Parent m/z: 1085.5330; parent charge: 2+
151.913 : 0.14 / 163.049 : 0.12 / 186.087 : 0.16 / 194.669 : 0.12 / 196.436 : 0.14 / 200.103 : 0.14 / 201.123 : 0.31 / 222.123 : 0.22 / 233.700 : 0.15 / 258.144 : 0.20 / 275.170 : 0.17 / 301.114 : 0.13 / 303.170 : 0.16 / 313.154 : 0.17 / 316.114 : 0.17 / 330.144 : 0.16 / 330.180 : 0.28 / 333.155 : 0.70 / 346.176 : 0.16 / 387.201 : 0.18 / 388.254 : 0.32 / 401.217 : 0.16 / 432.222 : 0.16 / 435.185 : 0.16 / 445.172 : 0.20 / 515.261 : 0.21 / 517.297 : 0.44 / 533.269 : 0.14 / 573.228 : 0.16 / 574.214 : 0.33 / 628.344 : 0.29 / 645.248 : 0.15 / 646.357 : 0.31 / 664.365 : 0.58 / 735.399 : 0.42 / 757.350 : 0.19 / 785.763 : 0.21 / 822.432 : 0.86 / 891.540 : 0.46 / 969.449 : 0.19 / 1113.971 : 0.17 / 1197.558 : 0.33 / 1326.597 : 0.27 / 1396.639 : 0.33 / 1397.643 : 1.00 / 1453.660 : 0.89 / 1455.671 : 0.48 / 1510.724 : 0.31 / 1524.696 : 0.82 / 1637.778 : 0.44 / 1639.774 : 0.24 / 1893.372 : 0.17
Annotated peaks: y2 +QK 275.170, y3 +L 388.254, y4 +E 517.297, y5 +F 664.365, y6 +A 735.399, y7 +S 822.432, y12 1396.639, y13 +G 1453.660, y14 +A 1524.696, y15 +L 1637.778, b2 +SL 201.123, b5 +FGQ 533.269, b6 +L 646.357, y2-NH3 258.144, b3-H2O 330.180, b4-H2O 387.201, b5-H2O 515.261, b6-H2O 628.344, internal GQ 186.087, internal AGGD 301.114, internal FGQ 333.155, internal SAFE 435.185
Peptide: SLFGQLAGGDC[Carbamidomethyl]EISAFELQK
Certainty: 0.99
Other contenders: none in contention
Error: +4.7 ppm; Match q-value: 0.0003; Protein: Calpain-2 catalytic subunit (CAPN2, A0A671TFU1); Observed mass: 2169.051 Da; Residues the ladder does not order: S1-L2, F3-Q5, G9-I13, Q19-K20
Looks chimeric with: QAFDEAIAELDTLNEDSYK [z=2] - b2 200.103, y8 969.449, y10 1197.558, y11 1326.597, y12 1397.643, y13 1510.724

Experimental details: Material from Sparus aurata was analysed. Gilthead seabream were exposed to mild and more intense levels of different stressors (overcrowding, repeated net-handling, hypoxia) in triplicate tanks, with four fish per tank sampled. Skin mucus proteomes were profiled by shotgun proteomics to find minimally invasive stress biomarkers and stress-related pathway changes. Enzyme used for proteolysis: trypsin. The measurements were made on Q Exactive.